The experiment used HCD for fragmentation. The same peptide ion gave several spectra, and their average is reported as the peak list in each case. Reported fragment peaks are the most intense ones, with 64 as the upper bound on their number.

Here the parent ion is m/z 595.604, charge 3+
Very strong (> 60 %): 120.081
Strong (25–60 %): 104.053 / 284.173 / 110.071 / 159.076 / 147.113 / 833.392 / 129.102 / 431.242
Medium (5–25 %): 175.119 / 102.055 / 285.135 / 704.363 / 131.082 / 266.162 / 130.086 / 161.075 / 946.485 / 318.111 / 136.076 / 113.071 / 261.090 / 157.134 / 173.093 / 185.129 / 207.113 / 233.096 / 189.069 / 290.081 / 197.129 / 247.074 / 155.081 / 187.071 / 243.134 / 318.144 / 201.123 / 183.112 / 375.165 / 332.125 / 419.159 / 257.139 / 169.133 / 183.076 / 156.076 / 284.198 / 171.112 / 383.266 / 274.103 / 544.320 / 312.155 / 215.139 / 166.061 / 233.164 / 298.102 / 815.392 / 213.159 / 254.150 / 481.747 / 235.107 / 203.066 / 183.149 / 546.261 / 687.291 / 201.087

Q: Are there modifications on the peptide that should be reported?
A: Affirmative: carbamidomethylation on C11.

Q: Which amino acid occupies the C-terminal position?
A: The residue is lysine (K).

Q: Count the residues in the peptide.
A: Residue count: 15.

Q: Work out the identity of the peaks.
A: 147.113 -> y_1 +K, 284.173 -> y_2 +H, 431.242 -> y_3 +F, 544.320 -> y_4 +I, 704.363 -> y_5 +C[Carbamidomethyl], 833.392 -> y_6 +E, 946.485 -> y_7 +I, 159.076 -> b_2 +TG, 419.159 -> b_4 +ME, 129.102 -> y_1-H2O, 130.086 -> y_1-NH3, 266.162 -> y_2-H2O, 815.392 -> y_6-H2O, 131.082 -> a_2, 161.075 -> int(GM-CO), 173.093 -> int(EA-CO), 183.076 -> int(EA-H2O), 187.071 -> int(AD), 189.069 -> int(GM), 201.087 -> int(EA), 203.066 -> int(DS), 207.113 -> int(SF-CO), 215.139 -> int(IE-CO), 233.096 -> int(ME-CO), 235.107 -> int(SF), 243.134 -> int(IE), 257.139 -> int(FH-CO), 261.090 -> int(ME), 274.103 -> int(ADS), 285.135 -> int(FH), 290.081 -> int(EC[Carbamidomethyl]), 318.111 -> int(GME), 332.125 -> int(MEA), 102.055 -> Imm-E, 104.053 -> Imm-M, 110.071 -> Imm-H, 120.081 -> Imm-F

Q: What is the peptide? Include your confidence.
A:
#1 TGMEADSFIEC[Carbamidomethyl]IFHK: 99%